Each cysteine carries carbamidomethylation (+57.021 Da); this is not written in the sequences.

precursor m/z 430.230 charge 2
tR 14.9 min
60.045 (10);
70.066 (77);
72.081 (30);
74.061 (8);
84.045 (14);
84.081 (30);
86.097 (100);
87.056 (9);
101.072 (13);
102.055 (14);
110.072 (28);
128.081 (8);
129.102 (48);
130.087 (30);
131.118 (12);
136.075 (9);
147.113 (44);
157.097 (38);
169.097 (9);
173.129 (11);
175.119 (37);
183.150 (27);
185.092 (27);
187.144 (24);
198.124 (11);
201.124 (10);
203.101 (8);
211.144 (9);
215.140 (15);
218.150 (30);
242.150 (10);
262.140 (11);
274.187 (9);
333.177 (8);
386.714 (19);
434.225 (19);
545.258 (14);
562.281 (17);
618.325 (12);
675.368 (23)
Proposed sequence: SPIQSEAK, probability 0.99
Matched intensity: 71%
Bond coverage: 6 of 7
Protein's organism: Caenorhabditis elegans
Neutral mass: 858.445 Da
Order taken from the database: S5-E6
Peak annotations: a1 at 60.045, Imm-P at 70.066, Imm-E-H2O at 84.045, Imm-K-NH3 at 84.081, Imm-L/I at 86.097, Imm-Q at 101.072, Imm-E at 102.055, y1-H2O at 129.102, y1-NH3 at 130.087, y1 at 147.113, a2 at 157.097, int. PI-CO at 183.150, b2 at 185.092, y2-NH3 at 201.124, int. PI at 211.144, y2 at 218.150, int. IQ at 242.150, y7^2 at 386.714, y4 at 434.225, y5-NH3 at 545.258, y5 at 562.281, y6 at 675.368

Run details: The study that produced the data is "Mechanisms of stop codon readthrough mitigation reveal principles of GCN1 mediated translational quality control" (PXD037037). Organisms in this study: Caenorhabditis elegans and Homo sapiens. Enzymatic digestion was performed using trypsin. Instrument used: Q Exactive HF. Fragmentation used: HCD.